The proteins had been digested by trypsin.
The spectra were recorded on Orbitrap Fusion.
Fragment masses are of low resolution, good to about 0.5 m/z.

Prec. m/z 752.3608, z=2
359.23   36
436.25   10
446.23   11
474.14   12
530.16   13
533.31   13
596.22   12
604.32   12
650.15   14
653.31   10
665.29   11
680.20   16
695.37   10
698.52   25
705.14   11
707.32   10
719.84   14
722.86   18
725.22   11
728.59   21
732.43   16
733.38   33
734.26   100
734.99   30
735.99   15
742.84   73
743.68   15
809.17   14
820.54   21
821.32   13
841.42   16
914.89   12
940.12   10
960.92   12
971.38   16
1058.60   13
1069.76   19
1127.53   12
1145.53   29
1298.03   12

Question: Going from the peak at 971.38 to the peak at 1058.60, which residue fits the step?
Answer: Observed difference: 87.22. Matching residue: serine (S). Residue mass: 87.03.

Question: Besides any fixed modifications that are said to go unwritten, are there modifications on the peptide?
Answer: No.

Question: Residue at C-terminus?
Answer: That is arginine (R).

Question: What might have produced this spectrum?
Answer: DFATLFEFSSPSR
Probability: 0.99
Could also be: nothing close

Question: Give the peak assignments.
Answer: y3 = 359.23 | y4 = 446.23 | b5-H2O = 530.16 | y5 = 533.31 | y6 = 680.20 | b6 = 695.37 | y7 = 809.17 | b8 = 971.38 | b9 = 1058.60 | y9 = 1069.76 | b10-H2O = 1127.53 | b10 = 1145.53